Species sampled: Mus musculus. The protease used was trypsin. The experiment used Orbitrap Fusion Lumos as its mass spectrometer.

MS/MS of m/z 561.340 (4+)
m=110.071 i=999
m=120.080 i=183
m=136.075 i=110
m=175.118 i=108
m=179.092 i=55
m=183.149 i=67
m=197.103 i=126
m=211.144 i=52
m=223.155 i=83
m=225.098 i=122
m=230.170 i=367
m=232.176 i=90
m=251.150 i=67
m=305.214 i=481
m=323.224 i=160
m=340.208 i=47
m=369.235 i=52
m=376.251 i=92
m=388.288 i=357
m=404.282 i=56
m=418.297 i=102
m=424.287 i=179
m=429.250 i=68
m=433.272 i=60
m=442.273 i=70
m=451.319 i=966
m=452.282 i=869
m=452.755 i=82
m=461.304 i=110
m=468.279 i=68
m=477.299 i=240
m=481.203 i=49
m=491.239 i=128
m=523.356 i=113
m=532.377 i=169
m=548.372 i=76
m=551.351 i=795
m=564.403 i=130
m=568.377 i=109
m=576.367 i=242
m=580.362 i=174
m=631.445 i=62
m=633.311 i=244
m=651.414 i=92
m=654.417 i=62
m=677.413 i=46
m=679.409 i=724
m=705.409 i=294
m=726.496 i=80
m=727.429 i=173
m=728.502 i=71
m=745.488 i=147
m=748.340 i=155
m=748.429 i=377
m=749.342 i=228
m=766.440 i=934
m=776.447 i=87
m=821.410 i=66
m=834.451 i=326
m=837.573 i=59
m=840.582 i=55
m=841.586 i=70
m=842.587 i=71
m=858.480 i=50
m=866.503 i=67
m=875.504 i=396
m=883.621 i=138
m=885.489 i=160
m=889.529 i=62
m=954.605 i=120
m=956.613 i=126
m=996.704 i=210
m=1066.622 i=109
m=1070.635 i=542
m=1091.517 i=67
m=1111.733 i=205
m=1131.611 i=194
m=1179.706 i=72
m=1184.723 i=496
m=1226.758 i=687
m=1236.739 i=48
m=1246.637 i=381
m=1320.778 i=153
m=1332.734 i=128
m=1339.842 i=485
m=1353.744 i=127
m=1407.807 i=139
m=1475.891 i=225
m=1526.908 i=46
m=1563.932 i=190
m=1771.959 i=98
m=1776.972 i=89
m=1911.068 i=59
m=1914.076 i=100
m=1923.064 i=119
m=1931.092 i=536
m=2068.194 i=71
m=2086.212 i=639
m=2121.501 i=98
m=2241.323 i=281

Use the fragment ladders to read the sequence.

For precursor m/z 561.340 and charge 4+: neutral mass 2241.331 Da.

y series, reading in from the C-terminus, initial value water plus a proton (19.018):
y1 451.319: +432.301 = K(+304.21)
y2 883.621: +432.302 = K(+304.21)
y3 996.704: +113.083 = L/I
y4 1111.733: +115.029 = D
y5 1226.758: +115.025 = D
y6 1339.842: +113.084 = L/I
y8 1563.932: +224.090 = tentatively H + S, order unknown
Delta mass, final y ion to intact peptide (MH+): 678.41 = residues left unassigned

b series from the N-terminal end, starting value H+ (1.007):
b1 452.282: +451.275 = F with the terminal +304.21
b2 551.351: +99.069 = V
b3 679.409: +128.058 = Q
b4 766.440: +87.031 = S
b 1131.611: +365.171 = residues left unassigned
b 1246.637: +115.026 = D
From the final b ion to the whole peptide (MH+ minus water): 977.69 = residues left unassigned

Between the cleavages of b 766.440 and y 1339.842, by the precursor mass: 137.06 = H

The peptide assignment is (+304.21)-FVQSHLDDLK(+304.21)K(+304.21), for which the calculated mass is 2241.330 Da. The mass differences alone cannot distinguish L from I.

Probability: 0.99
Marked peaks: immonium H 110.071, immonium F 120.080, int SH-CO 197.103, int HL-CO 223.155, int SH 225.098, int HL 251.150, cleaved tag 305.214, a1 424.287, y1 451.319, b1 452.282, int HLDD 481.203, a2 523.356, b2 551.351, a3 651.414, b3 679.409, b4-H2O 748.429, b4 766.440, int DDLK(+304.21) 776.447, y2 883.621, b5-H2O 885.489, y3 996.704, y4 1111.733, b7 1131.611, y5 1226.758, b8 1246.637, y6 1339.842, y8 1563.932